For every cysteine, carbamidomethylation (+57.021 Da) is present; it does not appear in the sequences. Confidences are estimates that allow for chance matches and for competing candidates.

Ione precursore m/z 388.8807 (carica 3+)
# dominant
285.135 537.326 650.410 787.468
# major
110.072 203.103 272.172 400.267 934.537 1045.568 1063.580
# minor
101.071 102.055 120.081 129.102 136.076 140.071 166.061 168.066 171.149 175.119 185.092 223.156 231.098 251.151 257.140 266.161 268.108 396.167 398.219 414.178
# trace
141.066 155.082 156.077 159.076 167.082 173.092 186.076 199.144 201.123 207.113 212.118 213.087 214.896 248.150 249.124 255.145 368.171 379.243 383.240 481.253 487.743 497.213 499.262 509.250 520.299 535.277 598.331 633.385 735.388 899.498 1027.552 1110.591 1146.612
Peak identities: {"175.119": "y1 +R", "272.172": "y2 +P", "400.267": "y3 +K", "537.326": "y4 +H", "650.410": "y5 +I", "787.468": "y6 +H", "934.537": "y7 +F", "1063.580": "y8 +E", "231.098": "b2 +TE", "255.145": "y2-NH3", "383.240": "y3-NH3", "520.299": "y4-NH3", "633.385": "y5-NH3", "1045.568": "y8-H2O", "213.087": "b2-H2O", "497.213": "b4-H2O", "203.103": "a2", "223.156": "internal HI-CO", "251.151": "internal HI", "257.140": "internal FH-CO", "266.161": "internal HK", "285.135": "internal FH", "379.243": "internal IHK", "396.167": "internal EFH-H2O", "398.219": "internal FHI", "414.178": "internal EFH", "535.277": "internal FHIH", "102.055": "imm E", "110.072": "imm H", "120.081": "imm F"}
Peptide: TEFHIHKPR
Posterior probability: 99%
Competing matches: none
PTMs: none; Elemental formula: C53H81N17O13; Mass error: +0.3 ppm; Matched intensity: 80%; Bond coverage: 8 of 8; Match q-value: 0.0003; Protein's organism: Xenopus laevis; Neutral mass: 1163.620 Da; Order taken from the database: none

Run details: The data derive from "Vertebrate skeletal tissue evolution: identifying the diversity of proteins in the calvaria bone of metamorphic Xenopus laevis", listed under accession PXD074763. The sample derives from Xenopus laevis. Stage NF60 calvaria cleaned with collagenase/trypsin and dried, chondroitinase-treated, then extracted sequentially with 4 M guanidine (E1) and 0.5 M EDTA (E2). SP3 cleanup and trypsin digestion, reversed-phase nanoLC on UltiMate 3000 with Q Exactive HF-X, HCD. Recorded for this sample: material: calvaria bone (frontoparietal); time: stage NF60 (metamorphic tadpole). The peptides result from digestion with trypsin. Spectra were acquired on Q Exactive HF-X. These are deconvoluted peaks, so an ion of higher charge, the precursor included, can appear at its 1+ m/z.